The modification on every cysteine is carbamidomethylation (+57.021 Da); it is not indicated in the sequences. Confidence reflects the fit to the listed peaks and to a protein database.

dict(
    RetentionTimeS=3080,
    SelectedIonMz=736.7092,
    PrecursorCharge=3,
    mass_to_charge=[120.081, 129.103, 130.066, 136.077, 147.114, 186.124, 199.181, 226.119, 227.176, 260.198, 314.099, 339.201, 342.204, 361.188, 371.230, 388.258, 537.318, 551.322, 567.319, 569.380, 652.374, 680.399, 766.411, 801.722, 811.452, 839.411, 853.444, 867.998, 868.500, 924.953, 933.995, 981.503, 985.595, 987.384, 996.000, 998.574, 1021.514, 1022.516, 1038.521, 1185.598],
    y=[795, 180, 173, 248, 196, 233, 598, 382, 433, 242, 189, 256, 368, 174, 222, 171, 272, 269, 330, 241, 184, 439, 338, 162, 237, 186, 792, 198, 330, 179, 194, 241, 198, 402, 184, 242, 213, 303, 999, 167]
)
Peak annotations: 147.114 is y_1; 260.198 is y_2; 388.258 is y_3; 551.322 is y_4; 652.374 is y_5; 766.411 is y_6; 853.444 is y_7; 981.503 is y_8; 1038.521 is y_9; 1185.598 is y_10; 227.176 is b_2; 342.204 is b_3; 567.319 is b_5; 680.399 is b_6; 1022.516 is b_9; 129.103 is y_1-H2O; 371.230 is y_3-NH3; 924.953 is y_16-NH3++; 199.181 is a_2; 226.119 is internal PQ; 339.201 is internal PQI; 120.081 is imm F; 136.077 is imm Y
Possible sequences:
- ILDPQINNNFGQSNTYQLK selected as M+1	0.90
Mods: none
Backbone bonds with an ion: 14 of 18
Source protein: Transmembrane protease serine 11A (TMPRSS11A, Q6ZMR5)
Residues: 57-75
Measured neutral mass: 2207.106 Da (M+1 peak)

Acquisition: Derived from Homo sapiens. Proteins were cut into peptides with trypsin. Fragmentation: HCD.